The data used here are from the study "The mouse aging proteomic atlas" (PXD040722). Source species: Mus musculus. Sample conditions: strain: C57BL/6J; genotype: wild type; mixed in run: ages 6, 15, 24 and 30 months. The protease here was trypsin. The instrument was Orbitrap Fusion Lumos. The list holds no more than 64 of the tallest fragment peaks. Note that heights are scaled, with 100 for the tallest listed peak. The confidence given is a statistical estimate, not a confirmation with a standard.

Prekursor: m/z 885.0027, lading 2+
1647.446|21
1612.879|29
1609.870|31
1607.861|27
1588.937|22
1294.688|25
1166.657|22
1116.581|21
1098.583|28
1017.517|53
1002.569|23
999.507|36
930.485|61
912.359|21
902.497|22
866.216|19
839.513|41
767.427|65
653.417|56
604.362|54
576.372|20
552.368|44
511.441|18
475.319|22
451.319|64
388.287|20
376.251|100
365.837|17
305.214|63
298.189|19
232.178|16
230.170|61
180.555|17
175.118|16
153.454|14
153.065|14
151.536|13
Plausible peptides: {"(+304.21)-AVEYYSVTTK(+304.21)": "high, 99%"}
Modifications: a TMTpro tag on the N-terminus and a TMTpro tag on K10 | Calculated mass: 1767.9904 Da | Bonds covered: 9 of 9 | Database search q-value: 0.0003 | Protein: Constitutive coactivator of PPAR-gamma-like protein 2 (Fam120c, Q8C3F2) | Location: 395-404 | Taxon: Mus musculus | Precursor neutral mass: 1767.991 Da | Stretches of unproven order: none
Marked peaks: 451.32 y1 +K(+304.21), 552.37 y2 +T, 653.42 y3 +T, 839.51 y5 +SV, 1002.57 y6 +Y, 1294.69 y8 +EY, 376.25 b1 +(+304.21)-A, 475.32 b2 +V, 604.36 b3 +E, 767.43 b4 +Y, 930.49 b5 +Y, 1017.52 b6 +S, 1116.58 b7 +V, 999.51 b6-H2O, 1098.58 b7-H2O, 576.37 a3, 902.50 a5, 305.21 intact tag